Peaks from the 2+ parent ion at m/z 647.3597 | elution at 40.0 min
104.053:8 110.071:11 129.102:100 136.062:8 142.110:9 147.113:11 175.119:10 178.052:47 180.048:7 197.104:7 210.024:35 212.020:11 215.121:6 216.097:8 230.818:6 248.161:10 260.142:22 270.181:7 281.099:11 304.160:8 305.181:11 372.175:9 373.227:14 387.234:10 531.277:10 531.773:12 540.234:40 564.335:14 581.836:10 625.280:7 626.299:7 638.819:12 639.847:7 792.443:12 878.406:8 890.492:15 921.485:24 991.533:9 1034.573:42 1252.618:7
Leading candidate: MKIEEVKSTTK (confident, 99%)
Theoretical neutral mass: 1292.7010 Da; Error: +3.0 ppm; Share of listed intensity explained: 44%; Bonds covered: 7 of 10; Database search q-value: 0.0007; Observed mass: 1292.705 Da; Stretches of unproven order: E5-V6, K7-T9
Fragment assignments: 147.113 is y1; 248.161 is y2; 564.335 is y5; 792.443 is y7; 921.485 is y8; 1034.573 is y9; 581.836 is y10^2; 260.142 is b2; 373.227 is b3; 129.102 is y1-H2O; 372.175 is int. IEE; 104.053 is imm(M)

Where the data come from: Species listed for the study: Homo sapiens and Mus musculus. Protein cleavage by trypsin. Instrument: Q Exactive.